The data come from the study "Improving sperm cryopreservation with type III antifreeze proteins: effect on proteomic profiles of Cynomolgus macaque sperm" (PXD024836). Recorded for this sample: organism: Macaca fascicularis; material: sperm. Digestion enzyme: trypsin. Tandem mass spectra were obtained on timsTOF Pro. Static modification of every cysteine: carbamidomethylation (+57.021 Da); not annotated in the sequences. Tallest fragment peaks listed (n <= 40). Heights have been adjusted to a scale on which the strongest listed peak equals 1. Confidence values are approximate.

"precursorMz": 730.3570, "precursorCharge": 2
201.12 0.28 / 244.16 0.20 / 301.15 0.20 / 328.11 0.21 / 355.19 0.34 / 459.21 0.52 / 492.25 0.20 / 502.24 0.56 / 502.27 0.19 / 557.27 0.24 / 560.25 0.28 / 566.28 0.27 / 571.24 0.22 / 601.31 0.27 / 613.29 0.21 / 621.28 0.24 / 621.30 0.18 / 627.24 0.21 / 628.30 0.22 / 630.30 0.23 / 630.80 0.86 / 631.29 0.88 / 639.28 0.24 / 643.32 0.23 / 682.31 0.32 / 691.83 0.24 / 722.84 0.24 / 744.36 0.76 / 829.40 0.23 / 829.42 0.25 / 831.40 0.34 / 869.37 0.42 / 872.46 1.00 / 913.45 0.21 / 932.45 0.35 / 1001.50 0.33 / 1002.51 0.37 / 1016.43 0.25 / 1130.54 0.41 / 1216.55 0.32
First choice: SLEEEKIEEEPK
Probability: 0.50
Next best: SLEEEKLEEEPK (confidence 0.50)
Mass alone cannot separate the I and L versions.
Precursor neutral mass: 1458.699 Da
Assignments (top candidate): y2 +PK 244.16 | y4 +EE 502.24 | y5 +E 631.29 | y6 +I 744.36 | y7 +K 872.46 | y8 +E 1001.50 | y9 +E 1130.54 | y10²⁺ +E 630.30 | b4 459.21 | b7 +EKI 829.42 | b10 +EEE 1216.55 | y3-H2O 355.19 | y8-H2O²⁺ 492.25 | y9-NH3²⁺ 557.27 | y10-H2O²⁺ 621.30